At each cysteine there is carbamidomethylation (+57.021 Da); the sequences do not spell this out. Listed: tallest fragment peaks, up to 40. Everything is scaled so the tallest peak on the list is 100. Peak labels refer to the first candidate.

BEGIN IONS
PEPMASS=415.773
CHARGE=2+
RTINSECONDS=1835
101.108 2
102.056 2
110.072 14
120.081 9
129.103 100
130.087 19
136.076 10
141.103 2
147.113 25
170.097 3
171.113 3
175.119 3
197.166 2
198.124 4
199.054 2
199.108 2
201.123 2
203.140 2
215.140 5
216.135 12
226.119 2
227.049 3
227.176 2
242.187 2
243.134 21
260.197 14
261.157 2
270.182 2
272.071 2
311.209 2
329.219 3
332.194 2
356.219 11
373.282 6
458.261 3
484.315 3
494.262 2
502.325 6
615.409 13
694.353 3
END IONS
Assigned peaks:
  129.103 y1-H2O
  147.113 y1
  130.087 y1-NH3
  260.197 y2
  615.409 y5
  216.135 b2
  356.219 internal IEI
  502.325 y4
  373.282 y3
  198.124 b2-H2O
  458.261 b4
  484.315 y4-H2O
  329.219 b3
  242.187 y2-H2O
  102.056 imm. E
  199.108 b2-NH3
  311.209 b3-H2O
  101.108 imm. K
Sequence: SKIEILK
Certainty: very likely
Chemical formula: C38H71N9O11; Matched intensity: 70%; Bond coverage: 5 of 6; Order not shown by the fragments: S1-K2

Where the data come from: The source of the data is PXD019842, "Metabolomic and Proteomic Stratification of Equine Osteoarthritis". The biological material was derived from Equus caballus. The proteins underwent trypsin digestion. Spectra were acquired on Q Exactive.